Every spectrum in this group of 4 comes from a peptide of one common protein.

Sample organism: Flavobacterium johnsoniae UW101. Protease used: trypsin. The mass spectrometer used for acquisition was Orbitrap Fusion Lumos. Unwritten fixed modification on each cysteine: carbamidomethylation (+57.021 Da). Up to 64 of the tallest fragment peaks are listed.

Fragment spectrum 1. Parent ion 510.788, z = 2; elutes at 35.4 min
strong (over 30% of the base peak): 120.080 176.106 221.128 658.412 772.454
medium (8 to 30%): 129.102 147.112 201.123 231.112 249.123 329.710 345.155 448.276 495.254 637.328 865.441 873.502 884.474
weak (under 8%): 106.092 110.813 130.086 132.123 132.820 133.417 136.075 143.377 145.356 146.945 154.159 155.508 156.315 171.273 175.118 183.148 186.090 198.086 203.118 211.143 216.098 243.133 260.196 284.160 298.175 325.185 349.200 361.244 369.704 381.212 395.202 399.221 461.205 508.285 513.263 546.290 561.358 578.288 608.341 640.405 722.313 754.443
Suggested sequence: FTNPISTLK
Confidence in the match: almost certain
Other candidates: nothing close
Assignments:
y_1: 147.112
y_2: 260.196
y_3: 361.244
y_4: 448.276
y_5: 561.358
y_6: 658.412
y_6++: 329.710
y_7: 772.454
y_8: 873.502
b_2: 249.123
y_1-H2O: 129.102
y_1-NH3: 130.086
y_6-H2O: 640.405
y_7-H2O: 754.443
b_2-H2O: 231.112
b_3-H2O: 345.155
a_2: 221.128
int PI-CO: 183.148
int TN-H2O: 198.086
int IS: 201.123
int PI: 211.143
int TN: 216.098
int PIS: 298.175
int NPI: 325.185
int PIST: 399.221
immonium F: 120.080

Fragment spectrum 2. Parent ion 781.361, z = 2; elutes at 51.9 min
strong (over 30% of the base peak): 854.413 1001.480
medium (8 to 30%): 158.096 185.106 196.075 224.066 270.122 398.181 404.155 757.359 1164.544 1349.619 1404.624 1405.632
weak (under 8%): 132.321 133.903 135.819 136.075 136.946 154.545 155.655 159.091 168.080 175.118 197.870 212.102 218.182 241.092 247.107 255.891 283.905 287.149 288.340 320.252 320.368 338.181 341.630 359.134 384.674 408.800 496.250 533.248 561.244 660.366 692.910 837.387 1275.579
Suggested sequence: (+26.02)-WGQYFPNFGTYR
Confidence in the match: highly likely
Other candidates: nothing close
Assignments:
y_1: 175.118
y_2: 338.181
y_4: 496.250
y_6: 757.359
y_7: 854.413
y_8: 1001.480
y_9: 1164.544
y_11: 1349.619
b_2: 270.122
b_3: 398.181
b_4: 561.244
y_7-NH3: 837.387
y_10-NH3: 1275.579
a_1: 185.106
a_4: 533.248
int PN: 212.102
immonium Y: 136.075
immonium W: 159.091

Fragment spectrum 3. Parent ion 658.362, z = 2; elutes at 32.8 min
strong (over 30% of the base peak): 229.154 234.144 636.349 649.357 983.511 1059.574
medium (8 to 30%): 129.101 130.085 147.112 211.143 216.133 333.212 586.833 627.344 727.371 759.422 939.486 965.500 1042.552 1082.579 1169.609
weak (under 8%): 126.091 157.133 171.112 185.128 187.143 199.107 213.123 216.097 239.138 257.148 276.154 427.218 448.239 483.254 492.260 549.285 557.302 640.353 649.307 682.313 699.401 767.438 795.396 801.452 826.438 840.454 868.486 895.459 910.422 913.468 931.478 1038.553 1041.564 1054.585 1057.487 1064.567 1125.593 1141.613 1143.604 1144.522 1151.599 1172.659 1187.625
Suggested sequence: (+42.01)-TIGSRPLTDVSK
Confidence in the match: highly likely
Other candidates: nothing close
Assignments:
y_1: 147.112
y_2: 234.144
y_3: 333.212
y_4: 448.239
y_5: 549.285
y_7: 759.422
y_10: 1059.574
y_11: 1172.659
y_11++: 586.833
b_2: 257.148
b_5: 557.302
b_7: 767.438
b_8: 868.486
b_9: 983.511
b_9++: 492.260
b_10: 1082.579
b_11: 1169.609
y_1-H2O: 129.101
y_1-NH3: 130.085
y_2-H2O: 216.133
y_10-H2O: 1041.564
y_10-NH3: 1042.552
b_2-H2O: 239.138
b_6-H2O: 636.349
b_9-H2O: 965.500
b_9-H2O++: 483.254
b_10-H2O: 1064.567
b_11-H2O: 1151.599
a_2: 229.154
a_10: 1054.585
a_11: 1141.613
precursor-H2O++: 649.357
int IG: 171.112
int PL: 211.143
int PLTD: 427.218

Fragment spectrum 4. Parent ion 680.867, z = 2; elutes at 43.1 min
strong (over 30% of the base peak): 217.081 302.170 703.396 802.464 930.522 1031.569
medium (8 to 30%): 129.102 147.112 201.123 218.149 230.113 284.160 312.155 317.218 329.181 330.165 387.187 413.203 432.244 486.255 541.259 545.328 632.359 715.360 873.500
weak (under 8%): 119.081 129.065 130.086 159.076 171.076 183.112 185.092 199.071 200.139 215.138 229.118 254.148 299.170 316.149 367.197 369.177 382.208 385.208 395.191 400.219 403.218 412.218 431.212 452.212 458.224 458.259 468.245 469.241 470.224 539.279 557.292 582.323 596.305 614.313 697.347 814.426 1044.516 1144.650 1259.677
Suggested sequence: TN(+0.98)LTGAVASIDVAK
Confidence in the match: almost certain
Other candidates: nothing close
Assignments:
y_1: 147.112
y_2: 218.149
y_3: 317.218
y_4: 432.244
y_5: 545.328
y_6: 632.359
y_7: 703.396
y_8: 802.464
y_9: 873.500
y_10: 930.522
y_11: 1031.569
y_12: 1144.650
y_13: 1259.677
b_2: 217.081
b_3: 330.165
b_4: 431.212
b_11: 1044.516
y_1-H2O: 129.102
y_1-NH3: 130.086
y_2-H2O: 200.139
y_2-NH3: 201.123
b_2-H2O: 199.071
b_3-H2O: 312.155
b_4-H2O: 413.203
b_5-H2O: 470.224
b_6-H2O: 541.259
a_3: 302.170
a_4: 403.218
int GA: 129.065
int TG: 159.076
int LT: 215.138
int N(+0.98)L: 229.118
int TGA: 230.113
int GAVA: 299.170
int SID: 316.149
int TGAV: 329.181
int N(+0.98)LTG: 387.187

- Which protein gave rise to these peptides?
  SusC-like TonB-dependent receptor (Fjoh_4814, A5FAF5).

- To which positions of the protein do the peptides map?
  TNLTGAVASIDVAK (114-127), TIGSRPLTDVSK (128-139), FTNPISTLK (244-252), WGQYFPNFGTYR (431-442).

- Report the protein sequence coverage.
  Coverage 4% (47/1095 residues).